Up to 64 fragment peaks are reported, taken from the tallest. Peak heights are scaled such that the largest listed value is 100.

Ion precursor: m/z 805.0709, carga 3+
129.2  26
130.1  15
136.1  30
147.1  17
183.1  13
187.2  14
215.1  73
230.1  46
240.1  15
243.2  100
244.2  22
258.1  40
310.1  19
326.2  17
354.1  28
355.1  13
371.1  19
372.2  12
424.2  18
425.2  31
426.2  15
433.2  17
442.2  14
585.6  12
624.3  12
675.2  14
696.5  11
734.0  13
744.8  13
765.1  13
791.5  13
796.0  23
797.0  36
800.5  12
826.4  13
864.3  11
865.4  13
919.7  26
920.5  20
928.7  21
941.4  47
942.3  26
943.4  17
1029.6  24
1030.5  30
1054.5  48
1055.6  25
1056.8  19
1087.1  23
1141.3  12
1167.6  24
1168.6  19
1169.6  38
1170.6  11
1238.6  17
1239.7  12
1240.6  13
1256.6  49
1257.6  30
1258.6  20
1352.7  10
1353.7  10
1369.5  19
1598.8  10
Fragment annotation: 147.1: y1, 433.2: y4, 675.2: y6, 1169.6: y10, 585.6: y10^2+, 1256.6: y11, 1369.5: y12, 1598.8: y14, 864.3: y15^2+, 928.7: y16^2+, 1029.6: y18^2+, 243.2: b2, 129.2: y1-H2O, 1352.7: y12-NH3, 215.1: a2, 919.7: y8 or y16-H2O^2+, 136.1: imm. Y, 1170.6: y10 isotope, 1257.6: y11 isotope, 1353.7: y12-NH3 isotope
Best match: LEITTQETQISSYEDELSKAK, confident
Theoretical neutral mass: 2412.1908 Da
Precursor error: +0.0 ppm
Explained intensity: 38%
Observed mass: 2412.191 Da

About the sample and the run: Sampled organism(s): Xenopus laevis. The sample: material: egg extract; extract: biotinylated H3.3 N-terminal tail peptide pull-down, streptavidin beads. Protease for the digest: trypsin. Fragmentation by HCD; spectra measured on Orbitrap Fusion. Fragments were measured at unit resolution, so match them within 0.5 m/z.